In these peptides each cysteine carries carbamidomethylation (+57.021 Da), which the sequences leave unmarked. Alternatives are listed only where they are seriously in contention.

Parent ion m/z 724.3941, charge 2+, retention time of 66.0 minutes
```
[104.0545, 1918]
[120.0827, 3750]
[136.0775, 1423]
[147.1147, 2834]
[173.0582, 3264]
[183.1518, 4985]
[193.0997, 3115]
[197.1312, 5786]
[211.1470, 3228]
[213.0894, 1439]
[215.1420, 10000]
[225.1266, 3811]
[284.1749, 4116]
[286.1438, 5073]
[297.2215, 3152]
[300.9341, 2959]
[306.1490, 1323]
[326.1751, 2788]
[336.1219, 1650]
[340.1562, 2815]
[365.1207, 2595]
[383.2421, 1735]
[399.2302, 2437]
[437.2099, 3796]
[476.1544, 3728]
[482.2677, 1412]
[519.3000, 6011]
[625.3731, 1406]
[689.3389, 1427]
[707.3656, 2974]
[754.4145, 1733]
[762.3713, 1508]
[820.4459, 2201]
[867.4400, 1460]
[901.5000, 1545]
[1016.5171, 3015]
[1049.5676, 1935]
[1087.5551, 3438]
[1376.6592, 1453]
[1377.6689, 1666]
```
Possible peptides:
- [Carbamyl]-ELLTQLGMPFQK (0.90)
Modified residues: carbamylation on the N-terminus
Formula: C65H106N16O19S
Error: +13.5 ppm
Matched intensity: 29%
Backbone bonds with an ion: 7 of 11
Observed mass: 1446.774 Da
Matched peaks: 104.05 [imm. M]; 120.08 [imm. F]; 147.11 [y1]; 173.06 [b1]; 286.14 [b2]; 399.23 [b3]; 482.27 [b4-H2O]; 519.30 [y4]; 707.37 [y6]; 820.45 [y7]; 1049.57 [y9]

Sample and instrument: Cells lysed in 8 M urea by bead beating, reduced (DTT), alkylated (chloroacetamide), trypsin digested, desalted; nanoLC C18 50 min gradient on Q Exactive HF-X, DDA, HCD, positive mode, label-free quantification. Sample conditions: material: bacterial cells; medium: meat simulation medium; time: exponential growth phase. Enzymatic digestion was performed using trypsin. The instrument in this experiment was Q Exactive HF-X; ions were fragmented by HCD.